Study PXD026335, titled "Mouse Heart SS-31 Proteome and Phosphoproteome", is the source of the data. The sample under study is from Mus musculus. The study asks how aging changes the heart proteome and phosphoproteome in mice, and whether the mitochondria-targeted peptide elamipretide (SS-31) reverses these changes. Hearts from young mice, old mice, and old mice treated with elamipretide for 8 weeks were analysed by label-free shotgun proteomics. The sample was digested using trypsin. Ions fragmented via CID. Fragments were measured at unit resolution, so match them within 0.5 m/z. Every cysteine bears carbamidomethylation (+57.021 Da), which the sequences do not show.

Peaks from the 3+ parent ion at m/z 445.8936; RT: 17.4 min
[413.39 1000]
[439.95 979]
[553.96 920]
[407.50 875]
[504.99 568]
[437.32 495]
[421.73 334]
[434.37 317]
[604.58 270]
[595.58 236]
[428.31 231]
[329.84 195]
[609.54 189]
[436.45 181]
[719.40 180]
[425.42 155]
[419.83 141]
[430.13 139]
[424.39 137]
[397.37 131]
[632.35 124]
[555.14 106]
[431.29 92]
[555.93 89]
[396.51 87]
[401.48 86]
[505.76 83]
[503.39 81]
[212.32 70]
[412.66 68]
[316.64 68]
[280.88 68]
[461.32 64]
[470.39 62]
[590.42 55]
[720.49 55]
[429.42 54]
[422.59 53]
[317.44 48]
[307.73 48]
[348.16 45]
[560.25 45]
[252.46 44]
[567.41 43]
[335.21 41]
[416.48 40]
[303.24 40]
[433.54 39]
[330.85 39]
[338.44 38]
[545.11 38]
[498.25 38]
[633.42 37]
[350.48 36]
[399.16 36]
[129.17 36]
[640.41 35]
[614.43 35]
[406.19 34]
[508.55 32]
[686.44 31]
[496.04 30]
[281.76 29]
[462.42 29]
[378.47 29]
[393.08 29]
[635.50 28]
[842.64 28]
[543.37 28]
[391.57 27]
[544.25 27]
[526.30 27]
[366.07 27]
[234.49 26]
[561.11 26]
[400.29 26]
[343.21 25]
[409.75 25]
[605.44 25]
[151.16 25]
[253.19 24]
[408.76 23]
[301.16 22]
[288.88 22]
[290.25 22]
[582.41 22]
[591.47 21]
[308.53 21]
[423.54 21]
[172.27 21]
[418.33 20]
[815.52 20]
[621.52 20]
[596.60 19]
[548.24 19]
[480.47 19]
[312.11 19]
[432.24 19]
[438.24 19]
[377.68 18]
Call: KTPS[+79.9663]PIEAERK (probable); KT[+79.9663]PSPIEAERK (unlikely)
PTMs: phosphorylation on S4; Precursor error: -0.4 ppm; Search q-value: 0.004; Precursor neutral mass: 1334.659 Da
Peaks accounted for for the leading candidate: precursor-H3PO4^3 = 413.39; precursor-H2O^3 = 439.95; y9^2 = 553.96; y9-H3PO4^2 or y8^2 = 504.99; y7^2 = 421.73; y10^2 = 604.58; b10^2 or y10-H2O^2 = 595.58; b10^3 or y10-H2O^3 = 397.37; y5 = 632.35; y4 = 503.39; y2 = 303.24; y5 isotope = 633.42